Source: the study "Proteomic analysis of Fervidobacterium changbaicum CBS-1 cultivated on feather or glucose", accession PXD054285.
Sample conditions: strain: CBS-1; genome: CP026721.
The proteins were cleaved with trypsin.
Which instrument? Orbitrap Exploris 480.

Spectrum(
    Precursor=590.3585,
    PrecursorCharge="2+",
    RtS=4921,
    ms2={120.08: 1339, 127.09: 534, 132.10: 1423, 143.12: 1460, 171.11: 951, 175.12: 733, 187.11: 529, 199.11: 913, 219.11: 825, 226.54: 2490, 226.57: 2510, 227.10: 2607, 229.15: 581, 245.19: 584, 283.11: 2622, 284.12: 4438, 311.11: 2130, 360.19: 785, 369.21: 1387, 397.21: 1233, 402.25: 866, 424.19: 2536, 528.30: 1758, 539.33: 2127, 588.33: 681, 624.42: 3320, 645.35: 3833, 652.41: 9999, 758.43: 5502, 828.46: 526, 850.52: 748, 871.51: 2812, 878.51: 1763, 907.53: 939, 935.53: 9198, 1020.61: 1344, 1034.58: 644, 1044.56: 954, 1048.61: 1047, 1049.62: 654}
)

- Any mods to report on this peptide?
  None.

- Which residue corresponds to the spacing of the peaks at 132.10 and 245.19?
  For a gap of 113.09, the match is leucine or isoleucine (L/I), with residue mass 113.08.

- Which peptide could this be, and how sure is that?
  {"RIPTALPEGLL": "high"}

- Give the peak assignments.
  - 132.10: y1
- 245.19: y2
- 284.12: internal PEG
- 397.21: internal LPEG
- 528.30: y5
- 539.33: b5
- 624.42: a6
- 652.41: b6
- 850.52: a8
- 878.51: b8
- 907.53: a9
- 935.53: b9
- 1048.61: b10